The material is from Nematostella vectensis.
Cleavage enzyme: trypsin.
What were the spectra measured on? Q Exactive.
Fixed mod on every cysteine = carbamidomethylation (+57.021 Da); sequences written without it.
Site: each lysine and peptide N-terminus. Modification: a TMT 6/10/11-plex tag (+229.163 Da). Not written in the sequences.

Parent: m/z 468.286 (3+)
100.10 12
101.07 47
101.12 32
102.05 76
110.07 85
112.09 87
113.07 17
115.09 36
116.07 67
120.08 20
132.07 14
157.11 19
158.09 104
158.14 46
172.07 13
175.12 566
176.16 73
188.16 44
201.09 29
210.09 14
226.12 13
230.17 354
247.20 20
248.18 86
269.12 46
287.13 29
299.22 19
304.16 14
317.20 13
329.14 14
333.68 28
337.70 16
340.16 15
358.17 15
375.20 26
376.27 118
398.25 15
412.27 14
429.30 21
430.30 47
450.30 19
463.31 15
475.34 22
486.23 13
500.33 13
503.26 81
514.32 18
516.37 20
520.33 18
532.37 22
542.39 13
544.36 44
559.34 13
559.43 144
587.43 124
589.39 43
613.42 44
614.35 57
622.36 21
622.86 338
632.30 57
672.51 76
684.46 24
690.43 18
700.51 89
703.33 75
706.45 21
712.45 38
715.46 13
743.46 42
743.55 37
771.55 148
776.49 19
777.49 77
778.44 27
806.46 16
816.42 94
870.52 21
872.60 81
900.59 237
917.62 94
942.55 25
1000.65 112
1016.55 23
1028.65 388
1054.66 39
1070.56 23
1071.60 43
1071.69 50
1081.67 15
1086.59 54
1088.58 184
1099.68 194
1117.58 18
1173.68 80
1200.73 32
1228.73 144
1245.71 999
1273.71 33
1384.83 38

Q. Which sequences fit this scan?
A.
1) KLAEQAER (99%)

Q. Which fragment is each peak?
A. immonium Q at 101.07; immonium E at 102.05; immonium R-NH3 at 112.09; y_1-H2O+ at 157.11; y_1-NH3+ at 158.09; y_1+ at 175.12; tag ion at 230.17; y_2-NH3+ at 287.13; y_2+ at 304.16; AEQ internal at 329.14; y_3-NH3+ at 358.17; y_3+ at 375.20; y_4-NH3+ at 486.23; y_4+ at 503.26; a_1+ at 559.43; b_1+ at 587.43; y_5+ at 632.30; a_2+ at 672.51; b_2+ at 700.51; y_6+ at 703.33; a_3+ at 743.55; b_3+ at 771.55; y_7+ at 816.42; a_4+ at 872.60; b_4+ at 900.59; a_5+ at 1000.65; b_5+ at 1028.65; a_6+ at 1071.69; b_6-H2O+ at 1081.67; b_6+ at 1099.68; a_7+ at 1200.73; b_7+ at 1228.73

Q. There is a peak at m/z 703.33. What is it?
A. The identity of the m/z 703.33 peak is y_6+: the last 6 residues (AEQAER), charge 1+.